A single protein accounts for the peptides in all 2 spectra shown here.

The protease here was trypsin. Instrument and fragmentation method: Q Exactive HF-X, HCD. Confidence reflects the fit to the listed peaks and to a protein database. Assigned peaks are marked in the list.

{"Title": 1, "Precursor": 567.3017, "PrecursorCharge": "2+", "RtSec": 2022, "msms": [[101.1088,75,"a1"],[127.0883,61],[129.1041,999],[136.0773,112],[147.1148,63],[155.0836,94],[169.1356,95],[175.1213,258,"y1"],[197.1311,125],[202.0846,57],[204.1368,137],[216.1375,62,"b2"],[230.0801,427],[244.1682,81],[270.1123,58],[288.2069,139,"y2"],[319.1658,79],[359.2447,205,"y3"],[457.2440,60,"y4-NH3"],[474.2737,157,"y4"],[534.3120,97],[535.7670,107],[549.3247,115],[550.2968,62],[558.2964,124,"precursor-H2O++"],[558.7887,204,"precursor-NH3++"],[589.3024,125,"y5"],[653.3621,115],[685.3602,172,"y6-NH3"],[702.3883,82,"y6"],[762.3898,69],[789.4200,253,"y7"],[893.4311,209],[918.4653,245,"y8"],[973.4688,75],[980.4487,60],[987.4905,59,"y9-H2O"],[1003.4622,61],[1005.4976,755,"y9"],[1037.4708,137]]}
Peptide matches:
- KSESLDDALR - 99%

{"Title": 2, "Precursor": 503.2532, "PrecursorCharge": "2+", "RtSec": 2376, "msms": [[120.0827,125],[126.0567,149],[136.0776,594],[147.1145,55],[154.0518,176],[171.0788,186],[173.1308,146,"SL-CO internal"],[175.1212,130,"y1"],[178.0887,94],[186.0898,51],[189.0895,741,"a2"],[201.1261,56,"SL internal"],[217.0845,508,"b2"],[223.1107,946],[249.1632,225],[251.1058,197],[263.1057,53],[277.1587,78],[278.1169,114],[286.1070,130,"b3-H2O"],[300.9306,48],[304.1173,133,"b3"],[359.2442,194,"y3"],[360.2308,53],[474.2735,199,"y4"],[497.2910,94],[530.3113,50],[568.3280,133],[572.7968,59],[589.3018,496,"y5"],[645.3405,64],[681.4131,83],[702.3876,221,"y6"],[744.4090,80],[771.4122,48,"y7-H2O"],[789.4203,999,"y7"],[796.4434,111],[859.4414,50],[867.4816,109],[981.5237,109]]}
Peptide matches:
- SESLDDALR - 99%
Apparently also in the isolation window: SYIYNADIAHNVK, 3+, precursor 503.26. Ions: 147.1145 [y1]; 251.1058 [b2]; 360.2308 [y3]; 497.2910 [y4]; 568.3280 [y5]; 681.4131 [y6]; 796.4434 [y7]; 867.4816 [y8]; 981.5237 [y9]

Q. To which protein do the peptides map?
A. Small ribosomal subunit protein bS21 (rpsU, A0AB35G0Y4, Leuconostoc gelidum).

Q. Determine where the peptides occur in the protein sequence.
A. KSESLDDALR (8-17), SESLDDALR (9-17).

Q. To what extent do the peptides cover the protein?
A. Covered residues: 10/61 (16%).